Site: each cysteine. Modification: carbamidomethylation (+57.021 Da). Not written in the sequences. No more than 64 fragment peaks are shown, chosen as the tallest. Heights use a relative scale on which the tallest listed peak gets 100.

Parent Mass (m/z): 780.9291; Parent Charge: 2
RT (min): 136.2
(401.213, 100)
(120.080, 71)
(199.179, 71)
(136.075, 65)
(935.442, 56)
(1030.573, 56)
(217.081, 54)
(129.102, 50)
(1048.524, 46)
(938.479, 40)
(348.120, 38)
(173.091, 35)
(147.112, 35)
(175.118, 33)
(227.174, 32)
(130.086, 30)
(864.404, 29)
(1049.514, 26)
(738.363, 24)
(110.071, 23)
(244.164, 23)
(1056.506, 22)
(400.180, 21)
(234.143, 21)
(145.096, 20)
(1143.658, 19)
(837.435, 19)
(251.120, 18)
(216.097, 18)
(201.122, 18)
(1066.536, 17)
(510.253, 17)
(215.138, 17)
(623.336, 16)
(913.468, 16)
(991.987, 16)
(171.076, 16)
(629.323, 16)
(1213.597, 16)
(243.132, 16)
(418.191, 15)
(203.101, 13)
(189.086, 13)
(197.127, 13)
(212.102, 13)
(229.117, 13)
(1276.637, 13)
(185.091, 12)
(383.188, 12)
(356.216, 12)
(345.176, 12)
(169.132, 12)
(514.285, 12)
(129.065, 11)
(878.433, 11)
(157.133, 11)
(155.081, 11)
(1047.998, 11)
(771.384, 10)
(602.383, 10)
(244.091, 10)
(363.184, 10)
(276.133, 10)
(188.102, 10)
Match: TTNTLGEELTQLIK
Estimated probability: 90%
PTMs: none
Molecular formula: C67H117N17O25
Theoretical neutral mass: 1559.8407 Da
Backbone bonds with an ion: 5 of 13
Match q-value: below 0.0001
Order not shown by the fragments: N3-T4, G6-L9, T10-I13
Peak annotations: [(129.102, "y1-18"), (130.086, "y1-17"), (147.112, "y1"), (185.091, "b2-18"), (203.101, "b2"), (400.180, "b4-18"), (418.191, "b4"), (602.383, "y5"), (1030.573, "y9"), (1143.658, "y10")]
Probable second peptide in the scan: TDMFQTVDLFESK/2 at m/z 780.87, with b2 217.081, y2 234.143, b3 348.120, y3 363.184, y4 510.253, y5 623.336, y6 738.363, y7 837.435, y8 938.479, y9 1066.536, y10 1213.597

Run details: Organism(s): Sparus aurata. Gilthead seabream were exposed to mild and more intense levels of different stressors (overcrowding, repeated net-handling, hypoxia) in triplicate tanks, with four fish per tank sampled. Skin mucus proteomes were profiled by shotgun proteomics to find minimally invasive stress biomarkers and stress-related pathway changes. Experimental condition: material: skin mucus; treatment: hypoxia. Proteolytic enzyme: trypsin. The mass spectrometer used for acquisition was Q Exactive.